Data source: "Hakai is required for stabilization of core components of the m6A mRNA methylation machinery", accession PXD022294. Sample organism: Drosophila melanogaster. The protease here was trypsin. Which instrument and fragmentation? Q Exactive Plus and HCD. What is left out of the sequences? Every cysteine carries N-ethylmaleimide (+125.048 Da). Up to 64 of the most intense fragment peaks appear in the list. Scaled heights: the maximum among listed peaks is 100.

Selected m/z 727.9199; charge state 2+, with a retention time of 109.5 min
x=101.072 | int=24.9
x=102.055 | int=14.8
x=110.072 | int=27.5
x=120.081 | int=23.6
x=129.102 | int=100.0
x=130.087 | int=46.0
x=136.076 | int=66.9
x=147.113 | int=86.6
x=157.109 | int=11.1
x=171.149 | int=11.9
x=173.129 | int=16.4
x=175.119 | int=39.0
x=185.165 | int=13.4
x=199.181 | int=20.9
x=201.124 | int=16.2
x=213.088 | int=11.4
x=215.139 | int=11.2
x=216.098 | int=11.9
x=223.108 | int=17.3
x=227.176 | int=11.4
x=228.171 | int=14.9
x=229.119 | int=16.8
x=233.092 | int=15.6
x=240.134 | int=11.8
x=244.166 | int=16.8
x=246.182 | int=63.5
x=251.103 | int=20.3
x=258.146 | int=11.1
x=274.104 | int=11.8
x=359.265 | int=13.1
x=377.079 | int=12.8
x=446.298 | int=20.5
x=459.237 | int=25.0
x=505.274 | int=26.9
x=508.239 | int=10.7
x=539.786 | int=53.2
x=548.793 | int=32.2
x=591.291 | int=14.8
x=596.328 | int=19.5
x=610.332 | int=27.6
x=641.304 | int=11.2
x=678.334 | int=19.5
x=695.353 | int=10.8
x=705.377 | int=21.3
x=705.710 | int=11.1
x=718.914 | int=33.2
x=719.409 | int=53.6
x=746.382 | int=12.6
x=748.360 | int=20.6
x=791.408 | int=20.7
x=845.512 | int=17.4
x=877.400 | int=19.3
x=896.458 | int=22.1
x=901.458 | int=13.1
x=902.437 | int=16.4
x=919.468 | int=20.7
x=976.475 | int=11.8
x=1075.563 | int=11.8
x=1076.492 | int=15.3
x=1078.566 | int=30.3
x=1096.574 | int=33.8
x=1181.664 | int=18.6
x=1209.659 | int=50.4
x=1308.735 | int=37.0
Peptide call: RALGPDATNLSLVK - 90%
Modified residues: none
Bonds covered: 6 of 13
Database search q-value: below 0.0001
Precursor neutral mass: 1453.825 Da
Order not fixed by the main ion series: R1-D6, A7-N9
Explained peaks: y1-H2O = 129.102, y1 = 147.113, y2 = 246.182, precursor-NH3^2 = 719.409, b11-H2O^2 = 539.786, b12 = 1209.659, y1-NH3 = 130.087, b13 = 1308.735, b11 = 1096.574, precursor-H2O^2 = 718.914, b11^2 = 548.793, b11-H2O = 1078.566, b6 = 610.332, b10^2 = 505.274, b9 = 896.458, y4 = 446.298, b12-H2O^2 = 596.328, a12 = 1181.664, y8 = 845.512, LS-CO internal = 173.129, LS internal = 201.124, y2-H2O = 228.171, y3 = 359.265, TN internal = 216.098, PD internal = 213.088